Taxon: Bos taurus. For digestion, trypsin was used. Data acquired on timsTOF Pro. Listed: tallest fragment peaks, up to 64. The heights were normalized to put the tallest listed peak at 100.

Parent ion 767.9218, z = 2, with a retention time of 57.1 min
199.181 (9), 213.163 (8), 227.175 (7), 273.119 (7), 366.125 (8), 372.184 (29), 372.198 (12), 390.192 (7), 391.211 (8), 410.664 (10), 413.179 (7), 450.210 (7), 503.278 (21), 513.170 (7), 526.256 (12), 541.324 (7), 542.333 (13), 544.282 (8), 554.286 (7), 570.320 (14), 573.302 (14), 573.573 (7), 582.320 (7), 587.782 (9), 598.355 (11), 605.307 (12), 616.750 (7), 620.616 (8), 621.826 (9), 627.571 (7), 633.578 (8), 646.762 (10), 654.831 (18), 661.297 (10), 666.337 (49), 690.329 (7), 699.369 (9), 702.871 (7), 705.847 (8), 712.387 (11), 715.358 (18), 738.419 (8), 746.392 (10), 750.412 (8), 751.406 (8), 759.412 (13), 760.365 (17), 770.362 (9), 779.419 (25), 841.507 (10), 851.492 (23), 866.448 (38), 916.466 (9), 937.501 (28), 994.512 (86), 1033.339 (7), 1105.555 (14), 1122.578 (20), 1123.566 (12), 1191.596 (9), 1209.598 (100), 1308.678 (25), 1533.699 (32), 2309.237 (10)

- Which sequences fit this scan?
  LLVSQGASIYIENK
Confidence: confident, 99%

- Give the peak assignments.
  199.181 (a2); 227.175 (b2); 273.119 (internal SQG); 372.184 (y3-18); 390.192 (y3); 503.278 (y4); 541.324 (b5); 598.355 (b6); 605.307 (y11(2+)); 654.831 (y12(2+)); 666.337 (y5); 702.871 (y13-17(2+)); 738.419 (b8-18); 759.412 (prec-17(2+)); 779.419 (y6); 851.492 (b9-18); 866.448 (y7); 937.501 (y8); 994.512 (y9); 1105.555 (y10-17); 1122.578 (y10); 1191.596 (y11-18); 1209.598 (y11); 1308.678 (y12)

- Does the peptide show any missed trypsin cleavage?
  There are none.

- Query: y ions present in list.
  y3, y4, y5, y6, y7, y8, y9, y10, y11 and y12.

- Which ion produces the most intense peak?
  Peak m/z 1209.598 -> y11: the last 11 residues (SQGASIYIENK), charge 1+.